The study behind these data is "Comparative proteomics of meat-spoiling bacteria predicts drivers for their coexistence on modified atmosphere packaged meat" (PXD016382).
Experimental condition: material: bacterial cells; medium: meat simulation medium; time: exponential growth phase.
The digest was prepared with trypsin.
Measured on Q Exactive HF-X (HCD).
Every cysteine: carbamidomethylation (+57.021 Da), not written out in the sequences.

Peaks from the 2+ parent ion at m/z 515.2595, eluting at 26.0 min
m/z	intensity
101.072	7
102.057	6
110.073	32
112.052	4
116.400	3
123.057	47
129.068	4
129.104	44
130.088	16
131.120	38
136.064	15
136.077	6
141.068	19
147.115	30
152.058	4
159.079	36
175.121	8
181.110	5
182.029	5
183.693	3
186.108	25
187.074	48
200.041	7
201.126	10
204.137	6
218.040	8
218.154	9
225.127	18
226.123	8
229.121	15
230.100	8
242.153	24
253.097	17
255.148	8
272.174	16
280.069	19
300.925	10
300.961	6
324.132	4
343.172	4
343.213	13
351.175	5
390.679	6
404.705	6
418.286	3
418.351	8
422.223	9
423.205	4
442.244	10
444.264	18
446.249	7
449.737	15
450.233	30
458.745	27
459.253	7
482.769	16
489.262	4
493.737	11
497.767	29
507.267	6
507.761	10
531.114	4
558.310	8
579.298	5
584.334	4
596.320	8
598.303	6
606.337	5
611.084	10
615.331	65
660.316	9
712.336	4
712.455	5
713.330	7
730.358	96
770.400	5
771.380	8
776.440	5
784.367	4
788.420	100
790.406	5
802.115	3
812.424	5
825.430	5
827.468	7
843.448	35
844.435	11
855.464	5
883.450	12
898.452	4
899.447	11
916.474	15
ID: GEIDGNTAPR, probability 99%
Modified residues: none; Chemical formula: C41H68N14O17; Explained intensity: 29%; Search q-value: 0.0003; Protein: Anti-sigma factor antagonist (rsbV, A0A1D2K883); Precursor neutral mass: 1028.504 Da
Labelled peaks: 175.121: y1, 272.174: y2, 343.213: y3, 444.264: y4, 558.310: y5, 615.331: y6, 730.358: y7, 843.448: y8, 422.223: y8^2+, 187.074: b2, 255.148: y2-NH3, 598.303: y6-NH3, 713.330: y7-NH3, 825.430: y8-H2O, 159.079: a2, 102.057: E immonium